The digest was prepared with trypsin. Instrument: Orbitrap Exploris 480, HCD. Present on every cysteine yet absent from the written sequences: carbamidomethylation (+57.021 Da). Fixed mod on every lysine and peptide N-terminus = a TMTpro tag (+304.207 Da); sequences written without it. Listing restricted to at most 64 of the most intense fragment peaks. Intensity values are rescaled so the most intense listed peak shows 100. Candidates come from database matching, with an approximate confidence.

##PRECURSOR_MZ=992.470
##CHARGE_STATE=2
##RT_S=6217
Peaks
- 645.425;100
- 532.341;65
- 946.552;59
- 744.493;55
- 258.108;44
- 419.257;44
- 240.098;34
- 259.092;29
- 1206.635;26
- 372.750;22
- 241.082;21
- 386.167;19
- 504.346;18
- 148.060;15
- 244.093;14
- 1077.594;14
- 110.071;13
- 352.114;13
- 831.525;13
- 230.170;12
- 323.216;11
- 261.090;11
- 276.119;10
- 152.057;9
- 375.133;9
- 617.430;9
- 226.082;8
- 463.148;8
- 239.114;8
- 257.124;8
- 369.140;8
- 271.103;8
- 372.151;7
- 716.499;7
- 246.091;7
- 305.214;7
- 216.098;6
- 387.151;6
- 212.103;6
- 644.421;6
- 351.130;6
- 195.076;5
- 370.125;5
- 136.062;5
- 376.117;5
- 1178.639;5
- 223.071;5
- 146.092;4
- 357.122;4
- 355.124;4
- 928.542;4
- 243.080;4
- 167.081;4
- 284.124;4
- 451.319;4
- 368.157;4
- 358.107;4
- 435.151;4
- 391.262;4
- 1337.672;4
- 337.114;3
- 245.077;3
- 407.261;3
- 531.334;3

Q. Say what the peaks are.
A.
148.060 y1
216.098 internal NE-28
226.082 internal NE-18
243.080 internal ME-18
244.093 internal NE
246.091 internal MN
257.124 internal QQ
258.108 y2-18
259.092 y2-17
261.090 internal ME
276.119 y2
305.214 intact tag
357.122 internal EMN-18
358.107 internal DME-18
372.151 internal NEQ
375.133 internal EMN
376.117 internal DME
386.167 y3-18
387.151 y3-17
391.262 a1
419.257 b1
463.148 internal SDME
504.346 a2
532.341 b2
617.430 a3
645.425 b3
716.499 a4
744.493 b4
831.525 b5
928.542 b6-18
946.552 b6
1077.594 b7
1178.639 a8
1206.635 b8
1337.672 b9

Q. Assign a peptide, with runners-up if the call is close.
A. NILVSDMEMNEQQE - 99%

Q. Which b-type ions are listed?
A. b1, b2, b3, b4, b5, b6, b7, b8 and b9.